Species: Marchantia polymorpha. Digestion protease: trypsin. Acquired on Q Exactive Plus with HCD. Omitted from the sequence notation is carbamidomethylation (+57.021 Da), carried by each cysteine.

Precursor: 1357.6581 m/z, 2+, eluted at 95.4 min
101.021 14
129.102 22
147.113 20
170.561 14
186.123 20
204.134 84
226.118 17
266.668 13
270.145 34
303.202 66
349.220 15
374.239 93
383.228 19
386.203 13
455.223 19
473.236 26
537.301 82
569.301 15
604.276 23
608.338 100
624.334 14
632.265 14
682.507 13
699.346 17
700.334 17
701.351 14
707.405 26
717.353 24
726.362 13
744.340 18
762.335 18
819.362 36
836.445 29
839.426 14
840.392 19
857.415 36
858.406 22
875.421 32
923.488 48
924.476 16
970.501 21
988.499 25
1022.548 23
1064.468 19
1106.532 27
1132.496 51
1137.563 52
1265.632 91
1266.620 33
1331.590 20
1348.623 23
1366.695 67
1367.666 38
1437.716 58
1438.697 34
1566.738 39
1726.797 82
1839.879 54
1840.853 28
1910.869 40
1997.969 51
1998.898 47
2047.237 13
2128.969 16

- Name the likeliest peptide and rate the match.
  ISSINAMSALCEATGADVSEVAYAVGK [0.99]

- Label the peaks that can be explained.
  m/z 129.10: y1-H2O
m/z 147.11: y1
m/z 186.12: y2-H2O
m/z 204.13: y2
m/z 270.15: b3-H2O
m/z 303.20: y3
m/z 374.24: y4
m/z 383.23: b4-H2O
m/z 386.20: int(SINA)
m/z 537.30: y5
m/z 569.30: b6-NH3
m/z 608.34: y6
m/z 699.35: b7-H2O
m/z 700.33: b7-NH3
m/z 707.41: y7
m/z 717.35: b7
m/z 836.45: y8
m/z 857.42: b9-H2O
m/z 858.41: b9-NH3
m/z 875.42: b9
m/z 923.49: y9
m/z 970.50: b10-H2O
m/z 988.50: b10
m/z 1022.55: y10
m/z 1137.56: y11
m/z 1265.63: y13
m/z 1331.59: b13-NH3
m/z 1348.62: b13
m/z 1366.70: y14
m/z 1437.72: y15
m/z 1566.74: y16
m/z 1726.80: y17
m/z 1839.88: y18
m/z 1997.97: y20
m/z 2128.97: y21

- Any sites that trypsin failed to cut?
  None present.

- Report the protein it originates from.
  UDP-glucose 6-dehydrogenase (AXG93_115s1920, A0A176W7A5), residues 326 to 352 (not unique: other genes encoding it, 1).